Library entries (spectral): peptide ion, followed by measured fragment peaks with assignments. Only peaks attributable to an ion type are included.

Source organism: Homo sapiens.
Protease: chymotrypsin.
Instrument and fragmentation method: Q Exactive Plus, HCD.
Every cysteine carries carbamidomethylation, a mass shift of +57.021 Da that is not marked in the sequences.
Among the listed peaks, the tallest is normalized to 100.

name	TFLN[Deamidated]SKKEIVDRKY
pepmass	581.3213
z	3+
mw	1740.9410
       m/z Height (%)      label
================================
   120.081         20 immonium F
   136.075         11 immonium Y
   182.081          8         y1
   198.124          3 internal SK-H2O
   216.134          9 internal SK
   221.128        100         a2
   243.135          4 internal EI
   249.123         29         b2
   466.281          8         y3
   498.613          4      y12^3
   498.948          6  y12^3 M+1
   547.638          8      y13^3
   589.848          4       y9^2
   633.362         23      y10^2
   680.372         12         y5
   682.369          4  y11-NH3^2
   690.876         27      y11^2
   738.410          7  y12-H2O^2
   747.418         84      y12^2
   793.455          9         y6
   820.953         11      y13^2
   922.497         14         y7
  1050.595          9         y8
Match confidence: 99%

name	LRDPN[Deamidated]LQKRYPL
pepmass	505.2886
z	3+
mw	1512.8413
       m/z Height (%)      label
================================
   101.071         17 immonium Q
   132.102         20         y1
   136.076         45 immonium Y
   229.155         26         y2
   385.219         49         b3
   459.281         37       y7^2
   499.611         17 precursor-NH3^3
   508.285         19   y8-NH3^2
   548.321         14         y4
   556.808         10   y9-NH3^2
   561.823         12       b9^2
   565.321         30       y9^2
   597.299        100         b5
   676.415         39         y5
   710.384         18         b6
   804.475         17         y6
Match confidence: 99%

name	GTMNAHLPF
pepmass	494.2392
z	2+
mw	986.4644
       m/z Height (%)      label
================================
   104.053         85 immonium M
   110.071         53 immonium H
   120.081         95 immonium F
   131.081         45         a2
   141.065          7     b2-H2O
   159.076         31         b2
   166.086         25         y1
   263.138        100         y2
   272.106         10     b3-H2O
   322.187         21 internal AHL
   323.145         40 internal NAH
   376.224          7         y3
   436.229         46 internal NAHL
   454.183         27 internal MNAH
   612.254          7         b6
   697.339          7         a7
   698.361         16         y6
   707.330          7     b7-H2O
   725.340         11         b7
   829.393          8         y7
Match confidence: 99%